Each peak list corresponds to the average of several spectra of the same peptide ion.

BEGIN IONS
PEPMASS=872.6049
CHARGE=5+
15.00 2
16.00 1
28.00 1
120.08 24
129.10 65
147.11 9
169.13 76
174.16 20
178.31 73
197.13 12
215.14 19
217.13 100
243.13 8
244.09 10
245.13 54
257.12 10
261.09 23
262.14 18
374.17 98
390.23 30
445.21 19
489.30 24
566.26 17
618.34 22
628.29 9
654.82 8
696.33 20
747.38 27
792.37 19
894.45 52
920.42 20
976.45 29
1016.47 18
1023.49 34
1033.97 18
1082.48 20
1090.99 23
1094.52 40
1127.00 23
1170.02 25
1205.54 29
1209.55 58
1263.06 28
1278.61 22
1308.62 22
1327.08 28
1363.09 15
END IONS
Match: LMEIAQQQHAQQQTAGADASANN(deam)AKDDDVVDAEFEEVKDK
Reliability: 0.80
Also possible: LMEIAQQQHAQQQTAGADASAN(deam)NAKDDDVVDAEFEEVKDK - 0.20
The site of the modification is ambiguous.
Source protein: Chaperone protein DnaK (dnaK, P0A6Y8)
Taxon: Escherichia coli
Peak identities for the first candidate:
ion	m/z
a2	217.13
b3	374.17
y1-H2O	129.10
y10	1209.55
b2	245.13
y7	894.45
y9	1094.52
y8	1023.49
y3	390.23
y17++	976.45
y22++	1205.54
y25++	1327.08
y23++	1263.06
y6	747.38
y21++	1170.02
F immonium	120.08
y4	489.30
int. ME	261.09
y19++	1090.99
y11	1308.62
b11	1278.61
y5	618.34
y19-NH3++	1082.48
int. EI-CO	215.14
int. MEIA	445.21
y2	262.14
y18++	1033.97
int. GAD	244.09
int. QQ	257.12
y1	147.11
y11++	654.82
int. EI	243.13

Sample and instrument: Species of origin: Escherichia coli. Ions fragmented via HCD.